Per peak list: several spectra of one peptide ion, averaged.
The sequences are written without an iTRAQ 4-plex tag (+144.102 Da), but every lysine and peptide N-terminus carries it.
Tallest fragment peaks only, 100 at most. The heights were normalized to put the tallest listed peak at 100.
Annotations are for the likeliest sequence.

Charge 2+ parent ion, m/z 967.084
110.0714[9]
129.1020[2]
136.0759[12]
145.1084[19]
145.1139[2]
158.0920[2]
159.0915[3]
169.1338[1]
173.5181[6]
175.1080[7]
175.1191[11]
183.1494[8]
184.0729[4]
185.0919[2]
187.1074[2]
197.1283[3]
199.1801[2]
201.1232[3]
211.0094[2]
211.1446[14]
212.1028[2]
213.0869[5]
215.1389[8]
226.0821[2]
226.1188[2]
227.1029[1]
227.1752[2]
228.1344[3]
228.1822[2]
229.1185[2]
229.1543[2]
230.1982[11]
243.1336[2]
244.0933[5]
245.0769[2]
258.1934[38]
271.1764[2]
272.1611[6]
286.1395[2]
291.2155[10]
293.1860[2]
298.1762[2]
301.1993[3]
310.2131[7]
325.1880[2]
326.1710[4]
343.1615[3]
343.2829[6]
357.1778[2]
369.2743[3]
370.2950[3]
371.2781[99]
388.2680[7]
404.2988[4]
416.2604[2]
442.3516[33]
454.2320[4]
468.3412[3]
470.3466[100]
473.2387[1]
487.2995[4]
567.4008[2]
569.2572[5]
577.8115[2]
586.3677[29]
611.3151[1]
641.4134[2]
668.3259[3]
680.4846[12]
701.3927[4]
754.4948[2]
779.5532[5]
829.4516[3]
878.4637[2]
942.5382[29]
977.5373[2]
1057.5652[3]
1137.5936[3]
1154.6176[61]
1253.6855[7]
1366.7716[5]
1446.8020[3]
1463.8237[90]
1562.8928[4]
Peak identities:
* 145.1084 = cleaved tag
* 158.0920 = y1-NH3
* 169.1338 = int. VP-CO
* 175.1191 = y1
* 183.1494 = int. PL-CO
* 185.0919 = int. PD-CO
* 197.1283 = int. VP
* 201.1232 = int. DL-CO
* 211.1446 = int. PL
* 213.0869 = int. PD
* 229.1185 = int. DL
* 230.1982 = a1
* 244.0933 = int. QD
* 258.1934 = b1
* 271.1764 = y2-NH3
* 286.1395 = int. DVA
* 310.2131 = int. LVP
* 326.1710 = int. PDL
* 343.1615 = int. QDV
* 343.2829 = a2
* 357.1778 = int. DLQ
* 371.2781 = b2
* 416.2604 = y3
* 442.3516 = a3
* 454.2320 = int. PDLQ
* 470.3466 = b3
* 487.2995 = y4
* 567.4008 = b4
* 569.2572 = int. PDLQD
* 577.8115 = y10^2
* 586.3677 = y5
* 668.3259 = int. PDLQDV
* 680.4846 = b5
* 701.3927 = y6
* 779.5532 = b6
* 829.4516 = y7
* 942.5382 = y8
* 1057.5652 = y9
* 1137.5936 = y10-NH3
* 1154.6176 = y10
* 1253.6855 = y11
* 1366.7716 = y12
* 1446.8020 = y13-NH3
* 1463.8237 = y13
* 1562.8928 = y14
Potential peptides:
1. LLVPLVPDLQDVAQLR | almost certain, 99%
Molecular formula: C86[13C]3H153N22[15N]O24
Theoretical neutral mass: 1932.1530 Da
Intensity explained: 83%
Cleavages seen: 14 of 15
Stretches of unproven order: Q14-L15

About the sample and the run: Sample from Plasmodium falciparum. Method used for fragmentation: HCD.